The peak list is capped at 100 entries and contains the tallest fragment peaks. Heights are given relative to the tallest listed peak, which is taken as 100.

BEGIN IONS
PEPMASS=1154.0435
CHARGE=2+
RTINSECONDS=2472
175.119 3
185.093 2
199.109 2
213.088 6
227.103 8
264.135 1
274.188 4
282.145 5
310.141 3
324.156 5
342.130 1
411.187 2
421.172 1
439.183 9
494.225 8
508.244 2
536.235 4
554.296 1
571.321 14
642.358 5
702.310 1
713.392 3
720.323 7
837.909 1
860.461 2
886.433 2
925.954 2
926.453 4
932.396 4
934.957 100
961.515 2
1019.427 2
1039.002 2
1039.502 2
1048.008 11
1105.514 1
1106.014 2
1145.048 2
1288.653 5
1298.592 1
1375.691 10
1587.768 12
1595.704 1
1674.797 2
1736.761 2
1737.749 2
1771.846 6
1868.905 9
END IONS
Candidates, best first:
* PDPEPPSPDSPTETFAAPAEVR (high)
PTMs: none | Chemical formula: C101H151N25O37 | Cleavages seen: 16 of 21 | Protein match: Spindlin interactor and repressor of chromatin-binding protein (SPINDOC, Q9BUA3) | Protein positions: 242-263 | Organism: Homo sapiens | Observed mass: 2306.072 Da | Residues whose order the peaks leave open: P8-D9, P11-E13, P18-E20
Peak assignments: 175.119 y1, 185.093 a2, 199.109 int PT, 213.088 b2, 227.103 int PE, 274.188 y2, 282.145 a3, 310.141 b3, 324.156 int PEP, 342.130 int DPE, 411.187 a4, 421.172 b4-H2O, 439.183 b4, 494.225 int PPSPD, 508.244 a5, 536.235 b5, 554.296 y5-NH3, 571.321 y5, 642.358 y6, 702.310 b7-H2O, 713.392 y7, 720.323 b7, 837.909 y16++, 860.461 y8, 886.433 y17++, 925.954 y18-H2O++, 926.453 y18-NH3++, 932.396 b9, 934.957 y18++, 961.515 y9, 1019.427 b10, 1039.002 y20-H2O++, 1039.502 y20-NH3++, 1048.008 y20++, 1105.514 y21++, 1106.014 y21++ isotope, 1145.048 precursor-H2O++, 1288.653 y12, 1375.691 y13, 1587.768 y15, 1674.797 y16, 1736.761 b17, 1771.846 y17, 1868.905 y18

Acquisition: Sample origin: Homo sapiens. Fragmentation | HCD.